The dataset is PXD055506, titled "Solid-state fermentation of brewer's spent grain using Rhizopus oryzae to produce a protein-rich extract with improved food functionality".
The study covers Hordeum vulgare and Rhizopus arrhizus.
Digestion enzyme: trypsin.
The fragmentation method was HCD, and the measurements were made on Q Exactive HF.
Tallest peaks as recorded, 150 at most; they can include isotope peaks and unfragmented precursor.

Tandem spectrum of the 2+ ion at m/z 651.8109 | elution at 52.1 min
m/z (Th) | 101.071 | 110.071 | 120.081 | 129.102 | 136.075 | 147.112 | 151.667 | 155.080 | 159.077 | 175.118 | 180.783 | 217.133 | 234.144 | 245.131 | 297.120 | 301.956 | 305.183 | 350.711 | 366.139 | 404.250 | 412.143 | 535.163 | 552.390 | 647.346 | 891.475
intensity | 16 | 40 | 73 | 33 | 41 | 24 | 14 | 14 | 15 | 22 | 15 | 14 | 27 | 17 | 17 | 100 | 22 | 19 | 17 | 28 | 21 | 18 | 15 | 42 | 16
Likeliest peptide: (pyro)-QANDPFGWVASK
Estimated confidence: high, 99%
PTMs: cyclisation to pyroglutamate on the N-terminus | Chemical formula: C60H83N15O18 | Precursor mass error: +2.5 ppm | Matched intensity: 51% | Bonds covered: 7 of 11 | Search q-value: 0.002 | Organism: Hordeum vulgare | Order taken from the database: Q1-N3, P5-F6, G7-W8
Annotated peaks: 147.112 [y1]; 234.144 [y2]; 305.183 [y3]; 404.250 [y4]; 647.346 [y6]; 891.475 [y8]; 297.120 [b3]; 412.143 [b4]; 129.102 [y1-H2O]; 155.080 [a2]; 159.077 [AS internal]; 101.071 [immonium Q]; 120.081 [immonium F]